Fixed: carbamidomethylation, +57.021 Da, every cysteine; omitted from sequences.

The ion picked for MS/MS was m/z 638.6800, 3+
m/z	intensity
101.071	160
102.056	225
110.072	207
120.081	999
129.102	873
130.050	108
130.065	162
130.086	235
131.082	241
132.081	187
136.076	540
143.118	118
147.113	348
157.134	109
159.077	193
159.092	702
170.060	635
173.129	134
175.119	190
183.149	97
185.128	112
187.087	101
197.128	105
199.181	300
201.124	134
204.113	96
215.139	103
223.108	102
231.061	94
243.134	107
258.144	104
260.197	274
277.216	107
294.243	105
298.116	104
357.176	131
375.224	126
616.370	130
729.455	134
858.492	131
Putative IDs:
1. WQQ[+0.9840]LKEEIELLQDLK [moderate]
2. WQ[+0.9840]QLKEEIELLQDLK [very low]
3. WQQLKEEIELLQDLK via the M+1 peak [very low]
Protein: PHD finger protein 11 (PHF11, Q9UIL8) | Residues: 293-307 | Taxon: Homo sapiens | Neutral mass: 1913.018 Da
Identified fragments, taking the likeliest candidate: 147.113: y(1) +K; 260.197: y(2) +L; 375.224: y(3) +D; 616.370: y(5) +LQ; 729.455: y(6) +L; 858.492: y(7) +E; 129.102: y(1)-H2O; 130.086: y(1)-NH3; 298.116: b(2)-NH3; 357.176: int LQD; 101.071: imm(Q); 102.056: imm(E); 159.092: imm(W)

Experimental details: The sample under study is from Homo sapiens. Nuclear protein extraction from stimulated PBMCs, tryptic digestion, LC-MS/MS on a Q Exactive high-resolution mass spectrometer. Sample details: material: peripheral blood mononuclear cells; treatment: inflammatory stimulation; extract: nuclear proteins; method: Q Exactive LC-MS/MS. The protease here was trypsin. Spectra were acquired by HCD fragmentation.